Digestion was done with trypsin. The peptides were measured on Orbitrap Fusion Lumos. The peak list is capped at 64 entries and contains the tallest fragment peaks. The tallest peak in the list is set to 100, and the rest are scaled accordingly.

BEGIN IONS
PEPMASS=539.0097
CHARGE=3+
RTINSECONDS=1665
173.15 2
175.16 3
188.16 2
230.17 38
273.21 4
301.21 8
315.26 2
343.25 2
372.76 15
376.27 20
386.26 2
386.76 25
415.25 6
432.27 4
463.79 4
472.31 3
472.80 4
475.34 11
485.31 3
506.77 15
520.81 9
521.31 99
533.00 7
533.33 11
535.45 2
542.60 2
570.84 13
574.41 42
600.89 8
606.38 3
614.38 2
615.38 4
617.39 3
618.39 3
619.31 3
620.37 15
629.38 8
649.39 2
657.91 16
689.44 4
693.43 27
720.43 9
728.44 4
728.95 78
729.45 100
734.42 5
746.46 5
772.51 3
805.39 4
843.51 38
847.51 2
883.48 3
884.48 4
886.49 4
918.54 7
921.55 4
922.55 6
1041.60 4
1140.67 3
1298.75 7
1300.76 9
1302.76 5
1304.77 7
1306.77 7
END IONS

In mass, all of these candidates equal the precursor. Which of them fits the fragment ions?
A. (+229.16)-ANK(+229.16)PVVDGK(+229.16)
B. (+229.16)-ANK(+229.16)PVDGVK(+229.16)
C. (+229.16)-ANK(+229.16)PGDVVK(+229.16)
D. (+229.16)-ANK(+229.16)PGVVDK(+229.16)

Option C. How many b and y ions does each candidate match? 10 for A, 13 for B, 18 for C and 12 for D.

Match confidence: 99%
Fragment assignments: 521.31 b6²⁺, 574.41 y3, 230.17 cleaved tag, 843.51 y6, 386.76 b3²⁺, 376.27 y1, 657.91 y8²⁺, 620.37 b8²⁺, 570.84 b7²⁺, 475.34 y2, 533.33 parent-NH3³⁺, 301.21 b1, 600.89 y7²⁺, 533.00 parent-H2O³⁺, 415.25 b2, 746.46 y5, 728.44 y5-H2O, 1041.60 b6, 463.79 b5²⁺, 689.44 y4, 273.21 a1, 772.51 b3, 472.31 int NK(+229.16), 1140.67 b7, 649.39 y8-NH3²⁺